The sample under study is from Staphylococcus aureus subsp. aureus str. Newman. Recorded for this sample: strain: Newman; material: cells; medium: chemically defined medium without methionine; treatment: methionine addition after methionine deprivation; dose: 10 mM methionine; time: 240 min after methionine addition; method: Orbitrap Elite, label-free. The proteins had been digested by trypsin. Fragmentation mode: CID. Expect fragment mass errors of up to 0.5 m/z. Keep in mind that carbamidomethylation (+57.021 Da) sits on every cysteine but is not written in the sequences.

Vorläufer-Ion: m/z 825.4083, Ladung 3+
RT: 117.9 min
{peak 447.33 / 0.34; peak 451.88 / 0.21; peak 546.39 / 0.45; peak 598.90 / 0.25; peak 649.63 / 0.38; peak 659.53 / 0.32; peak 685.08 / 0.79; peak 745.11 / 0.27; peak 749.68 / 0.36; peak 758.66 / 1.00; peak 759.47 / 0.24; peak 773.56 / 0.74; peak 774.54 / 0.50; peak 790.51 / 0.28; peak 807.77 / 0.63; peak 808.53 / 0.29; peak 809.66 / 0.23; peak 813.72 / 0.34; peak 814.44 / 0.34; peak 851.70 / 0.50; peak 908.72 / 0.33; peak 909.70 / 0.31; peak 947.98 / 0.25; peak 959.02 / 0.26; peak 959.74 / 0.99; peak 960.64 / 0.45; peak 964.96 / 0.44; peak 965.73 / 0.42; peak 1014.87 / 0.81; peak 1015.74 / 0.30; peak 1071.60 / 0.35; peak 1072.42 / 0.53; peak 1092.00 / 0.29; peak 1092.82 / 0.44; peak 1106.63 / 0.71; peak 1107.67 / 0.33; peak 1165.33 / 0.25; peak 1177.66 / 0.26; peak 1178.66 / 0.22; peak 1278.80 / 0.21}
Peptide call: YQNKRPDYMTAFWNIVNWK, 99%
Modified residues: none | Elemental formula: C116H164N30O29S | Calculated monoisotopic mass: 2473.2001 Da | Mass error: +1.2 ppm | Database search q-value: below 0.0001 | From protein: Superoxide dismutase [Mn/Fe] 2 (sodM, P66830) | Residues: 171-189 | Species: Staphylococcus aureus | Order not fixed by the main ion series: Y1-Q2, N3-D7, Y8-M9, W18-K19
Ions assigned:
- 447.33: y3
- 451.88: b7(2+)
- 546.39: y4
- 598.90: b9(2+)
- 649.63: b10(2+)
- 659.53: y5
- 685.08: b11(2+)
- 758.66: b12(2+)
- 773.56: y6
- 851.70: b13(2+)
- 908.72: b14(2+)
- 959.74: y7
- 960.64: y7 isotope
- 964.96: b15(2+)
- 1014.87: b16(2+)
- 1071.60: b17(2+)
- 1092.00: y17(2+)
- 1106.63: y8
- 1107.67: y8 isotope
- 1177.66: y9
- 1278.80: y10